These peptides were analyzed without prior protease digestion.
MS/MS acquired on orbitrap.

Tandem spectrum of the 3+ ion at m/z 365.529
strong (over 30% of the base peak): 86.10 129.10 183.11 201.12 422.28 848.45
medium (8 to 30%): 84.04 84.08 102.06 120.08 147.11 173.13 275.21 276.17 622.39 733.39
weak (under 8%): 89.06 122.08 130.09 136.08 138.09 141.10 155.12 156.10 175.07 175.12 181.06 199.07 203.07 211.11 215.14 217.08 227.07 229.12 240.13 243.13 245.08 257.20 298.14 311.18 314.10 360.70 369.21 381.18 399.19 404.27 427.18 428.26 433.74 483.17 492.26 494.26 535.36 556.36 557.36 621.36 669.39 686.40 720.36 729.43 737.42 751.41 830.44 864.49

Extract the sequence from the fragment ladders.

Precursor (3+) at m/z 365.529: neutral mass 1093.565 Da.

The y series goes from the C-terminus, and its starting value is water plus a proton (19.018):
y1 147.11: +128.09 = K
y2 275.21: +128.10 = K
y3 422.28: +147.07 = F
y4 535.36: +113.08 = L/I
y5 622.39: +87.03 = S
y6 737.42: +115.03 = D
Delta mass, final y ion to intact peptide (MH+): 357.15 = residues left unassigned

Result: <gap 357.15>DSLFKK, incomplete where a mass is shown. I and L are not distinguished.

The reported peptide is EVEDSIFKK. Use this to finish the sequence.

EVE accounts for the 357.15 gap (calc. 357.154).
The whole peptide comes to 1093.566 Da, against 1093.565 measured.

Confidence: near certain
Fragment annotation:
| m/z | ion |
|---|---|
| 848.45 | y7-H2O |
| 86.10 | imm. L/I |
| 201.12 | a2 |
| 129.10 | y1-H2O |
| 422.28 | y3 |
| 84.04 | imm. E-H2O |
| 622.39 | y5 |
| 276.17 | internal FK |
| 102.06 | a1 |
| 84.08 | imm. K-NH3 |
| 147.11 | y1 |
| 120.08 | imm. F |
| 275.21 | y2 |
| 211.11 | b2-H2O |
| 130.09 | y1-NH3 |
| 175.07 | internal DS-CO |
| 369.21 | y6^2+ |
| 535.36 | y4 |
| 227.07 | internal ED-H2O |
| 229.12 | b2 |
| 737.42 | y6 |
| 245.08 | internal ED |
| 433.74 | y7^2+ |
| 360.70 | y6-NH3^2+ |
| 404.27 | y3-H2O |
| 257.20 | y2-H2O |
| 217.08 | internal ED-CO |
| 203.07 | internal DS |